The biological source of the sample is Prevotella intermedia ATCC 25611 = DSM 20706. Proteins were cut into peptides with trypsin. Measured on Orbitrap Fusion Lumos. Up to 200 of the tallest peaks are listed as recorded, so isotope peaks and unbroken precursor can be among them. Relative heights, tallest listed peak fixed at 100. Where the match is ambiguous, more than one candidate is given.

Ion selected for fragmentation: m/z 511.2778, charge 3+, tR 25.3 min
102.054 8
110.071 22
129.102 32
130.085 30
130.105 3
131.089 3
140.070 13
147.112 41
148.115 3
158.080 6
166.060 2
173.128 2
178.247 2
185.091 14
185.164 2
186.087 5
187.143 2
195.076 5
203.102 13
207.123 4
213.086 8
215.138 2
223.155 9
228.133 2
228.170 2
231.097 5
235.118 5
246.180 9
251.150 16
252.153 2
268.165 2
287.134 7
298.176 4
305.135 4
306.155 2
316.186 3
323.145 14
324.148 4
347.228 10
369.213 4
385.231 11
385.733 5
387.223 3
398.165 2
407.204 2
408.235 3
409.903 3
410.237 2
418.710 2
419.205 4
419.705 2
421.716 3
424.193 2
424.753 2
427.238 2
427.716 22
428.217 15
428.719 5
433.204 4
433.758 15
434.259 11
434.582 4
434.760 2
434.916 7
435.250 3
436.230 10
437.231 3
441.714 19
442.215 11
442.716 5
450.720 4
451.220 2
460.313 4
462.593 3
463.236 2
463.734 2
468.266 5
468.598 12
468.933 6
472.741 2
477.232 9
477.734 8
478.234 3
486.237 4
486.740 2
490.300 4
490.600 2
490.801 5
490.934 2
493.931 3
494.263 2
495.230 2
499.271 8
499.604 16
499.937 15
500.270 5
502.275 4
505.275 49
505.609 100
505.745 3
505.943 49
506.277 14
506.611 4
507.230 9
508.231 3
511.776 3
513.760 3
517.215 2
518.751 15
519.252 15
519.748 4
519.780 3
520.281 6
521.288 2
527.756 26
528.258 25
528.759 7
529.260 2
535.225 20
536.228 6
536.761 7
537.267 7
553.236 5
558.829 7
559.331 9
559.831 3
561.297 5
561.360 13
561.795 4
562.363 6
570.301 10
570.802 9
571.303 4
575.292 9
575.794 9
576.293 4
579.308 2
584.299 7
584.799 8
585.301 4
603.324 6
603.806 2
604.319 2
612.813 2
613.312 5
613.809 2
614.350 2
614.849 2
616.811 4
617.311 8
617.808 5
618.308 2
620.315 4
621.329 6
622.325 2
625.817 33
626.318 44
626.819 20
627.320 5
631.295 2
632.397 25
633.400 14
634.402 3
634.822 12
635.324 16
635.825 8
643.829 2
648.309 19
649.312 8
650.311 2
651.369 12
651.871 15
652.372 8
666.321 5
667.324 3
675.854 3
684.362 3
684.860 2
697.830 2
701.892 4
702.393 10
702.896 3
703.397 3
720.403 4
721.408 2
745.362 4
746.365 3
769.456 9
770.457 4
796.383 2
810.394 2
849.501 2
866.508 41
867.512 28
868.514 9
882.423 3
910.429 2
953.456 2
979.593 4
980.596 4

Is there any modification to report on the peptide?
Nope.

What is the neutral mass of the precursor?
The neutral mass is 1530.812 Da, from (m/z − 1.00728) × 3.

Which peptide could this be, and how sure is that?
{"ETGQHLPHATITVK": 0.99}

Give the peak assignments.
- 147.112: y1
- 246.180: y2
- 347.228: y3
- 460.313: y4
- 561.360: y5
- 632.397: y6
- 769.456: y7
- 385.231: y7^2
- 866.508: y8
- 433.758: y8^2
- 979.593: y9
- 490.300: y9^2
- 558.829: y10^2
- 651.369: y12^2
- 434.582: y12^3
- 701.892: y13^2
- 468.266: y13^3
- 231.097: b2
- 553.236: b5
- 666.321: b6
- 450.720: b8^2
- 486.237: b9^2
- 536.761: b10^2
- 643.829: b12^2
- 129.102: y1-18
- 130.085: y1-17
- 228.170: y2-18
- 424.753: y8-18^2
- 614.350: y11-17^2
- 213.086: b2-18
- 398.165: b4-18
- 535.225: b5-18
- 648.309: b6-18
- 745.362: b7-18
- 882.423: b8-18
- 441.714: b8-18^2
- 953.456: b9-18
- 477.232: b9-18^2
- 527.756: b10-18^2
- 584.299: b11-18^2
- 634.822: b12-18^2
- 684.362: b13-18^2
- 102.054: a1
- 203.102: a2
- 505.275: precursor-18^3
- 186.087: int. GQ
- 187.143: int. TI-28
- 207.123: int. PH-28
- 215.138: int. TI
- 223.155: int. HL-28
- 235.118: int. PH
- 251.150: int. HL
- 287.134: int. TGQ
- 298.176: int. TIT-18
- 306.155: int. PHA
- 316.186: int. TIT
- 323.145: int. GQH
- 387.223: int. ATIT
- 407.204: int. PHAT
- 424.193: int. TGQH
- 436.230: int. GQHL
- 110.071: Imm-H
- 130.105: y1-18 13C
- 131.089: y1-17 13C
- 148.115: y1 13C
- 252.153: int. HL 13C
- 324.148: int. GQH 13C
- 385.733: y7^2 13C
- 434.259: y8^2 13C
- 434.760: y8^2 13C2
- 434.916: y12^3 13C
- 435.250: y12^3 13C2
- 437.231: int. GQHL 13C
- 442.215: b8-18^2 13C
- 442.716: b8-18^2 13C2
- 451.220: b8^2 13C
- 477.734: b9-18^2 13C
- 478.234: b9-18^2 13C2
- 486.740: b9^2 13C
- 528.258: b10-18^2 13C
- 528.759: b10-18^2 13C2
- 529.260: b10-18^2 13C3
- 536.228: b5-18 13C
- 537.267: b10^2 13C
- 559.331: y10^2 13C
- 559.831: y10^2 13C2
- 562.363: y5 13C
- 584.799: b11-18^2 13C
- 585.301: b11-18^2 13C2
- 614.849: y11-17^2 13C
- 633.400: y6 13C
- 634.402: y6 13C2
- 635.324: b12-18^2 13C
- 635.825: b12-18^2 13C2
- 649.312: b6-18 13C
- 650.311: b6-18 13C2
- 651.871: y12^2 13C
- 652.372: y12^2 13C2
- 667.324: b6 13C
- 684.860: b13-18^2 13C
- 746.365: b7-18 13C
- 770.457: y7 13C
- 867.512: y8 13C
- 868.514: y8 13C2
- 980.596: y9 13C